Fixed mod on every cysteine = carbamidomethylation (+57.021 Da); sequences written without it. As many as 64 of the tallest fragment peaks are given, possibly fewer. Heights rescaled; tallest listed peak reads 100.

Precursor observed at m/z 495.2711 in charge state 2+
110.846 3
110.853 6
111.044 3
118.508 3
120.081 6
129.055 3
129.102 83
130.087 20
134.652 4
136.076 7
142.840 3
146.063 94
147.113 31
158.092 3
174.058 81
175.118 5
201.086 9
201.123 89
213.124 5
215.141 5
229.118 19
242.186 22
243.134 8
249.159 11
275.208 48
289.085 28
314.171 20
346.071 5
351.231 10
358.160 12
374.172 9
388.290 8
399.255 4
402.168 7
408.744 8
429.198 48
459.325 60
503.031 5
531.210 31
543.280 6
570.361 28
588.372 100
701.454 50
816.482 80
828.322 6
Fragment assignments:
* 588.37 = y5
* 146.06 = a1
* 201.12 = int(DI-CO)
* 129.10 = y1-H2O
* 174.06 = b1
* 816.48 = y7
* 459.33 = y4
* 701.45 = y6
* 429.20 = int(DIEA)
* 275.21 = y2
* 531.21 = b4
* 147.11 = y1
* 289.09 = b2
* 570.36 = y5-H2O
* 242.19 = int(LK)
* 314.17 = int(IEA)
* 130.09 = y1-NH3
* 229.12 = int(DI)
* 358.16 = int(DIE)
* 351.23 = y6²⁺
* 374.17 = a3
* 201.09 = int(EA)
* 243.13 = int(IE)
* 388.29 = y3
* 408.74 = y7²⁺
* 402.17 = b3
* 215.14 = int(IE-CO)
Candidate: [Acetyl]-MDIEALKK - almost certain, 99%
Mods: acetylation on the N-terminus | Calculated monoisotopic mass: 988.5263 Da | Mass error: +1.3 ppm | Intensity explained: 92% | Taxon: Homo sapiens | Precursor neutral mass: 988.528 Da

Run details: The sample derives from Homo sapiens. Fragmentation technique: HCD.